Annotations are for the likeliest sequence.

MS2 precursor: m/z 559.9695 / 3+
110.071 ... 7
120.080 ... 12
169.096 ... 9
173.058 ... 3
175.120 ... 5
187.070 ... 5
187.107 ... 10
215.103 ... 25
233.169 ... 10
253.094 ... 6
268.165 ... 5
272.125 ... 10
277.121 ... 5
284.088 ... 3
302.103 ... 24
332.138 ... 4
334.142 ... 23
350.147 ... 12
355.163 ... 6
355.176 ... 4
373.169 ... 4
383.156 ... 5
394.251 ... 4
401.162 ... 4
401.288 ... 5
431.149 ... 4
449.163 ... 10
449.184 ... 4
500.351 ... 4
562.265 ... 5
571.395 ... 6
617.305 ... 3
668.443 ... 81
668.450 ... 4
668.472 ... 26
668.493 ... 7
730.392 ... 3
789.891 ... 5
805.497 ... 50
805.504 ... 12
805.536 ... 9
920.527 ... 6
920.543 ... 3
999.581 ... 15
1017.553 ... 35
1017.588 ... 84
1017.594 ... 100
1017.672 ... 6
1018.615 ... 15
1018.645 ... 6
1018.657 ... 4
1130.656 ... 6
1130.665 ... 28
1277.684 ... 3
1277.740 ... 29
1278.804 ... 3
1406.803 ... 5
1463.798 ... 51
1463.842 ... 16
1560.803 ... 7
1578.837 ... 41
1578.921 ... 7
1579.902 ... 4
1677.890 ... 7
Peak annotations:
  175.120 y1
  401.288 y3
  500.351 y4
  571.395 y5
  668.443 y6
  805.504 y7
  920.527 y8
  1017.588 y9
  1130.665 y10
  1277.740 y11
  1406.803 y12
  1463.798 y13
  1578.837 y14
  215.103 b2
  272.125 b3
  401.162 b4
  999.581 y9-H2O
  1560.803 y14-H2O
  383.156 b4-H2O
  187.107 a2
  1677.890 p
  169.096 int(PA)
  173.058 int(DG)
  187.070 int(GE)
  253.094 int(DH)
  268.165 int(PAV)
  277.121 int(EF)
  334.142 int(GEF)
  350.147 int(PDH)
  617.305 int(PDHPAV)
  110.071 H immonium
  120.080 F immonium
Peptide: VDGEFLPDHPAVLLR
Match probability: 99%
Runners-up: none
Mods: none
Chemical formula: C77H120N20O22
Calculated mass: 1676.8886 Da
Bonds covered: 13 of 14
Precursor neutral mass: 1676.887 Da
Residues whose order the peaks leave open: none

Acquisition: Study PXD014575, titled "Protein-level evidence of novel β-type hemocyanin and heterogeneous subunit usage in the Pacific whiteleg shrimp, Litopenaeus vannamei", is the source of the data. Material from Penaeus vannamei was analysed. Hemolymph hemocyanin dodecamer and hexamer fractions were separated by size-exclusion HPLC, reduced with DTT, alkylated with iodoacetic acid, digested with trypsin and cleaned on Strata-X SPE. Nano C18 LC was run on a TripleTOF 5600 in positive data-dependent acquisition mode. Recorded for this sample: material: hemolymph. Enzyme used for proteolysis: trypsin. The instrument was TripleTOF 5600.